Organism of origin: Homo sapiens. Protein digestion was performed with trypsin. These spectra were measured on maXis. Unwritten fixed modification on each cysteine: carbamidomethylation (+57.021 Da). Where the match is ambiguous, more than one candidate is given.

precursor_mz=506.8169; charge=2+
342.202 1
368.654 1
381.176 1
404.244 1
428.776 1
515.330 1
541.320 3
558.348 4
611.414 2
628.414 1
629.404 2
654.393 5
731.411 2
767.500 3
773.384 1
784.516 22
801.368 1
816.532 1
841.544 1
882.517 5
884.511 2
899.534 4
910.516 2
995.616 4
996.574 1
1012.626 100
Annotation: y4 (558.348), y6 (784.516), y7 (899.534), b3 (342.202), y4-NH3 (541.320), y5-NH3 (654.393), y6-NH3 (767.500), y7-NH3 (882.517), parent (1012.626)
Proposed sequence: IDLLNIRR
Estimated confidence: 99%
Mods: none | Calculated mass: 1011.6189 Da | Precursor mass error: +0.3 ppm | Explained intensity: 85% | Bonds covered: 4 of 7 | Specificity: one end was not made by the enzyme | Residues whose order the peaks leave open: N5-R8